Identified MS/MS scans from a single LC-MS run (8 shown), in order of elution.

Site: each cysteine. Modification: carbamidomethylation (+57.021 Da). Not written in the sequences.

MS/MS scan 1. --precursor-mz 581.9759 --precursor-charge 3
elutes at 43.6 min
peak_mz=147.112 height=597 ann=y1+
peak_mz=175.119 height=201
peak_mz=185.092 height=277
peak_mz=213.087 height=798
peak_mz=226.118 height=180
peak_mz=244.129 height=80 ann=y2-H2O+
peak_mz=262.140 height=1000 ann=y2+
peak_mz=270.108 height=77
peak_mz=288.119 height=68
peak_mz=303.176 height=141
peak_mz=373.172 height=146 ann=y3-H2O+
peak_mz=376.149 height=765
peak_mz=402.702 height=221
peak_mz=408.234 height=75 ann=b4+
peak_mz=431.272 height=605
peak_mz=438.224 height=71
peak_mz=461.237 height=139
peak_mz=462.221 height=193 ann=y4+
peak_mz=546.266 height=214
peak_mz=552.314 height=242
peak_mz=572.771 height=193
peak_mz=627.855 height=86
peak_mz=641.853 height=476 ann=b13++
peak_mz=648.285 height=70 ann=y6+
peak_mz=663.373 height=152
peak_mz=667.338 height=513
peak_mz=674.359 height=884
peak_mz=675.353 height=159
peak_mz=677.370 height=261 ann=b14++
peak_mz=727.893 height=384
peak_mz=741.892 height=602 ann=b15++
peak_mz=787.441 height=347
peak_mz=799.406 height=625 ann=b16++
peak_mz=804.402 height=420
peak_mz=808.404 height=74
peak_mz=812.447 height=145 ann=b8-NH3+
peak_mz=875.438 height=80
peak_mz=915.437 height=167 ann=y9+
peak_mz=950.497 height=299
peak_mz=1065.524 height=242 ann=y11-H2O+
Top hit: GPPRPRPAPAVGEAEDK
Certainty: 90%
Molecular formula: C75H122N24O24
Explained intensity: 38%
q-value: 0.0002
Source protein: Y-box-binding protein 3 (YBX3, P16989)
Stretches of unproven order: G1-R4, P5-A8, P9-V11, G12-E13

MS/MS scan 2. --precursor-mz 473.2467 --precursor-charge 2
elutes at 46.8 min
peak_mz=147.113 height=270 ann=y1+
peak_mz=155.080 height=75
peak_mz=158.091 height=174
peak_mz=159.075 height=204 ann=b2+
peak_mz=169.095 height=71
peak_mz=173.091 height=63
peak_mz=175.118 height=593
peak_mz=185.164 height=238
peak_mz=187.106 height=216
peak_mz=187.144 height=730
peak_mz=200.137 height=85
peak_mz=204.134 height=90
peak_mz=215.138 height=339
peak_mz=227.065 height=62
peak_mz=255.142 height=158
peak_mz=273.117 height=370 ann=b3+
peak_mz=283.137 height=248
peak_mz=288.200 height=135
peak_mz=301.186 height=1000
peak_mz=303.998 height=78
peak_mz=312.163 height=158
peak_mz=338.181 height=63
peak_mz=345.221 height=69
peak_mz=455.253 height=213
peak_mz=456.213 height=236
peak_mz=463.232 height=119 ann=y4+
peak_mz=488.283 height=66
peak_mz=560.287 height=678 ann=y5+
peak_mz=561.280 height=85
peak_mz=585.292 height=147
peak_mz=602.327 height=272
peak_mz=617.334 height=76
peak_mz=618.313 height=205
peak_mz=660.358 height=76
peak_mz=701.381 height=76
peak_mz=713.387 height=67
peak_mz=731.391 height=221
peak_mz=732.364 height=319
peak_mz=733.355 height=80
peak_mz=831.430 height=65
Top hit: TGNLPANMK
Certainty: 99%
Molecular formula: C39H68N12O13S
Explained intensity: 19%
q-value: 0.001
Stretches of unproven order: T1-G2, A6-M8

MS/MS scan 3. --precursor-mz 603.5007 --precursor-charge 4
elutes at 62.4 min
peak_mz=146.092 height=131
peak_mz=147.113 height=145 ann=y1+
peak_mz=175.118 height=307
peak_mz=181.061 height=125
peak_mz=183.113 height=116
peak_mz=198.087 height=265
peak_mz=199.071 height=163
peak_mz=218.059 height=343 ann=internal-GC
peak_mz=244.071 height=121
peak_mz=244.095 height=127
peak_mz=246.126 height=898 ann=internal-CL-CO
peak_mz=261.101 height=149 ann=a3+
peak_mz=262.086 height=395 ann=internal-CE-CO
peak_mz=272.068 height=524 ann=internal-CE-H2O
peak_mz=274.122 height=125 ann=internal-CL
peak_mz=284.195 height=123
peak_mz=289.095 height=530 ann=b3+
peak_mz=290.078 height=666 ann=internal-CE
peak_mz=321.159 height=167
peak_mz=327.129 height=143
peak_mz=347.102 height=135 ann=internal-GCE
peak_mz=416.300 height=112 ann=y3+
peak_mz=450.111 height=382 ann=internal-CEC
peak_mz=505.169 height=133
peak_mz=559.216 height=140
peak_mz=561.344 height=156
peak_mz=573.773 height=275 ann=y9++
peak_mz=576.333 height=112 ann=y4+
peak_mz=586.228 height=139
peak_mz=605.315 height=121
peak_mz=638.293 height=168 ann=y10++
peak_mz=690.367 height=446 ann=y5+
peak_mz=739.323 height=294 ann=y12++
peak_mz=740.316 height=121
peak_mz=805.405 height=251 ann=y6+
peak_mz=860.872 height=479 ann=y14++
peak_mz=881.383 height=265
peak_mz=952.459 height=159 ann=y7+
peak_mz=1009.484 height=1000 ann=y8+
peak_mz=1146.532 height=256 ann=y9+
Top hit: AGCECLNESDEHGFDNCLRK
Certainty: 99%
Molecular formula: C95H147N31O37S3
Explained intensity: 73%
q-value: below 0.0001
Source protein: Thioredoxin-like protein 1 (TXNL1, O43396)
Stretches of unproven order: A1-C3, E4-L6, N7-E8, S9-D10, L18-R19

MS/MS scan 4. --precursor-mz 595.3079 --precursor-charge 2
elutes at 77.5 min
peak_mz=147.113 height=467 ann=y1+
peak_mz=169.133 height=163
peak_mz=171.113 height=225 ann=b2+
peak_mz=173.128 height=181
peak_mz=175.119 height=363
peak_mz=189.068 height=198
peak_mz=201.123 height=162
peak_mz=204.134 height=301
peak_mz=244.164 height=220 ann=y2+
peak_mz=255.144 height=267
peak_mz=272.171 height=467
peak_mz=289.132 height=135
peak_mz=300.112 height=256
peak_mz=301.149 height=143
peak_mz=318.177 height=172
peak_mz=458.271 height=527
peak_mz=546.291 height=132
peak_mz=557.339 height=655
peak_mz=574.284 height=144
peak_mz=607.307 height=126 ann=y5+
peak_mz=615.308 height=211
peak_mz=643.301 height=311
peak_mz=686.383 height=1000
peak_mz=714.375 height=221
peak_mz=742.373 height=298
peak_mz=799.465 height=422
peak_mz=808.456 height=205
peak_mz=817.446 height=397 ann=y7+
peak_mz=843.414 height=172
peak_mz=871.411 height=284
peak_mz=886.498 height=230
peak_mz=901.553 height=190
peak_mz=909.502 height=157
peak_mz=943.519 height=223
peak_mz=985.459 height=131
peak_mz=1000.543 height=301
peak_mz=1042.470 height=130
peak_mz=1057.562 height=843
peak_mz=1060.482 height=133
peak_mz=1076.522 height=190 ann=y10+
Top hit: IGSDPLAYEPK
Certainty: 90%
Molecular formula: C54H84N12O18
Explained intensity: 14%
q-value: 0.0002
Source protein: Sodium/hydrogen exchanger 1 (SLC9A1, P19634)
Stretches of unproven order: S3-D4, P5-L6, A7-E9
Another precursor seems to contribute: MGGGSIEVSVPR/2 at m/z 594.81, with 175.119: y1+ | 189.068: b2+ | 272.171: y2+ | 458.271: y4+ | 557.339: y5+ | 686.383: y6+ | 799.465: y7+ | 886.498: y8+ | 943.519: y9+ | 1000.543: y10+ | 1057.562: y11+

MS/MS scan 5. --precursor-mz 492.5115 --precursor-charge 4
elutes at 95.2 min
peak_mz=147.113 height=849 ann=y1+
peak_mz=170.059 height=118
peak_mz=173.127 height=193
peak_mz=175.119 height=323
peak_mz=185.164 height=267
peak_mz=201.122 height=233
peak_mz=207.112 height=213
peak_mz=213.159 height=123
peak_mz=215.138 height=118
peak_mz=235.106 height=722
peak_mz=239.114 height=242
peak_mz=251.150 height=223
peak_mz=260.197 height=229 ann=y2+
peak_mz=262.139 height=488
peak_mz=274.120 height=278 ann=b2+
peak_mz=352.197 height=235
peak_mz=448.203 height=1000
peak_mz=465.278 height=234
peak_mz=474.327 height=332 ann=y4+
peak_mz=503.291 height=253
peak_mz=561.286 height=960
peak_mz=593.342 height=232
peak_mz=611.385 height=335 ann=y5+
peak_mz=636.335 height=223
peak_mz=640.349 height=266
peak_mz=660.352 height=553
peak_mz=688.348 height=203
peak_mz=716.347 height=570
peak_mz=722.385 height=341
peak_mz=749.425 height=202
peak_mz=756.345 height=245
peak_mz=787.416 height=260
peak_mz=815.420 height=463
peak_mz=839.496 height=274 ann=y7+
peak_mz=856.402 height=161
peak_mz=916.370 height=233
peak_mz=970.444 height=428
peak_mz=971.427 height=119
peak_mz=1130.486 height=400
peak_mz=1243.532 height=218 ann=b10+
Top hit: LCNLRPCDVDIHTLIK
Certainty: 90%
Molecular formula: C84H143N25O25S2
Explained intensity: 19%
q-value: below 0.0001
Source protein: CCN family member 4 (CCN4, O95388)
Stretches of unproven order: L1-C2, N3-V9, T13-L14

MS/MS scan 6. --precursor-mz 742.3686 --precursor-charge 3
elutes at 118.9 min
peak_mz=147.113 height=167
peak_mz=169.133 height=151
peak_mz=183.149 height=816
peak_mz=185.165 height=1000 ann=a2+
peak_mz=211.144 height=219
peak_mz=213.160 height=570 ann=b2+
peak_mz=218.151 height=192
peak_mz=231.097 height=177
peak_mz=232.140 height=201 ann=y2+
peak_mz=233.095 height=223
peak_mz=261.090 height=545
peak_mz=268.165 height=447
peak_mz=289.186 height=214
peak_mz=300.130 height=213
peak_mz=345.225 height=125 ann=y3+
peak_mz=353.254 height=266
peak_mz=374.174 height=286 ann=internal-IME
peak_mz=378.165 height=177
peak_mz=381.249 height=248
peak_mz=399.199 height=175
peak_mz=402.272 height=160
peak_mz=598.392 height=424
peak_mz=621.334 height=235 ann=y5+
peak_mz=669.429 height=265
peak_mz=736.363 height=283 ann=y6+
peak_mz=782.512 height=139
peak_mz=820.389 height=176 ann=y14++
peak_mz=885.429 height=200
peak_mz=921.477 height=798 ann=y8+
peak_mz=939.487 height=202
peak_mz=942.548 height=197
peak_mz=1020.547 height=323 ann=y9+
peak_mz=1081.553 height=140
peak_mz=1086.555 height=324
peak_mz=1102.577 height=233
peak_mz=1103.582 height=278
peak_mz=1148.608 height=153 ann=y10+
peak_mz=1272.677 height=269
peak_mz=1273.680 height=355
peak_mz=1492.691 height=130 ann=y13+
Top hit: VIMELFDNDQVGKDEFLGR
Certainty: 99%
Molecular formula: C98H153N25O32S
Explained intensity: 37%
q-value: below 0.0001
Source protein: Myoferlin (MYOF, Q9NZM1)
Stretches of unproven order: V1-I2, M3-L5, D7-D9, G12-K13, E15-F16, G18-R19

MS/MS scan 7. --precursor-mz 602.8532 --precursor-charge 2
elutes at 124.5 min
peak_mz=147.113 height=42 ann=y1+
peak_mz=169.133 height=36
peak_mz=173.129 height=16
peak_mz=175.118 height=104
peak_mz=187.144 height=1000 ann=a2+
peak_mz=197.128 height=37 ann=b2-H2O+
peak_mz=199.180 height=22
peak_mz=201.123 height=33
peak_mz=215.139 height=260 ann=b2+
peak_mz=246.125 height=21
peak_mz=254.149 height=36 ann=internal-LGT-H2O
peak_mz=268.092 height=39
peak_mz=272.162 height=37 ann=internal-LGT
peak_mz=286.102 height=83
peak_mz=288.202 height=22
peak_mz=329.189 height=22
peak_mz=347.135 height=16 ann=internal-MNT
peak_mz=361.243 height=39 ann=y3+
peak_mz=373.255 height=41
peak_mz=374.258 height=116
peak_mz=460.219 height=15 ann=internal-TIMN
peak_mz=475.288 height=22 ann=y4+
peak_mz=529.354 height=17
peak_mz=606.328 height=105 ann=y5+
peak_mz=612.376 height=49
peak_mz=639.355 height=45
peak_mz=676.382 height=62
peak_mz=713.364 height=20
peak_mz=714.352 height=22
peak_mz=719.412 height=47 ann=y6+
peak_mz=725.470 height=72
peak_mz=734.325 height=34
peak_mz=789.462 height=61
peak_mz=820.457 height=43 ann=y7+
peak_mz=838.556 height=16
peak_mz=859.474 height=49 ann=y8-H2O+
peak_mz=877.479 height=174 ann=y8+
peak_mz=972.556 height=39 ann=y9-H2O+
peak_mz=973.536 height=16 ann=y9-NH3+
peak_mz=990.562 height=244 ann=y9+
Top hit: TILGTIMNTIK
Certainty: 99%
Molecular formula: C53H97N13O16S
Explained intensity: 70%
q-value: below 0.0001
Source protein: FK506-binding protein 15 (FKBP15, Q5T1M5)
Stretches of unproven order: T1-I2, T9-I10

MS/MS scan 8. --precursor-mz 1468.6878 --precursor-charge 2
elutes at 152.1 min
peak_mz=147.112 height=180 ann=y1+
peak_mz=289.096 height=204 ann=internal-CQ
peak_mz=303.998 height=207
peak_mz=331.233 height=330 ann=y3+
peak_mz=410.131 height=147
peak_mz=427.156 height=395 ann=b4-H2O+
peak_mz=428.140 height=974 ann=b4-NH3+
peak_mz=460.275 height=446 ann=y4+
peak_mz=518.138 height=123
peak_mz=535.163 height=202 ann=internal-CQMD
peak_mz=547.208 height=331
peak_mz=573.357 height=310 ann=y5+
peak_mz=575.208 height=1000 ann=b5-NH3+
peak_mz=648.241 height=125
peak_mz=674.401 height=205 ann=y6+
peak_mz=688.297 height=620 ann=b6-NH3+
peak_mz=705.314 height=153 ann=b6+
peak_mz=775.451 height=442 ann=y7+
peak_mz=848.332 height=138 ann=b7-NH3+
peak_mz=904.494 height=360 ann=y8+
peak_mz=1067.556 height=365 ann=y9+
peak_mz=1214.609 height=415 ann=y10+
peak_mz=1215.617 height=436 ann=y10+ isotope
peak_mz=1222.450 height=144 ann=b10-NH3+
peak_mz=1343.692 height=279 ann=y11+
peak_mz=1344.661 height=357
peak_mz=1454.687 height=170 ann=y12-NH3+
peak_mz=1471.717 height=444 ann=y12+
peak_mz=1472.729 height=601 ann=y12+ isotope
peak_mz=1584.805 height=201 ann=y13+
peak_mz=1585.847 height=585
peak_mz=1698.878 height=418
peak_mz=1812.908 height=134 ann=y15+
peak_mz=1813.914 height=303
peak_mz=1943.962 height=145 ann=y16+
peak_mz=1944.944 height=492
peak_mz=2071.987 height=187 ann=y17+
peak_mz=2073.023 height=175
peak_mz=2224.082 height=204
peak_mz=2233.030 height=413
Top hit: QNSDFLCQMDLLQEFYETTLEALK
Certainty: 99%
Molecular formula: C129H198N30O44S2
Explained intensity: 71%
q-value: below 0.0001
Source protein: Isoform 2 of COP9 signalosome complex subunit 2 (COPS2, P61201-2)
Stretches of unproven order: Q1-L6, D10-L11, A22-L23

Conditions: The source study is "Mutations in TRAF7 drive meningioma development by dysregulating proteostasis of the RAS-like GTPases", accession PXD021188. Sample species: Homo sapiens. The study asks how loss of the E3 ubiquitin ligase TRAF7, mutated in meningioma, rewires the proteome of primary meningeal cells. These shotgun proteome runs likely compare TRAF7 knockdown (shTRAF7) with GFP control knockdown (shGFP), in triplicate. The sample: material: primary meningeal cells; extract: tryptic digest, total proteome. Proteins were cut into peptides with trypsin. Spectra were acquired on Q Exactive HF.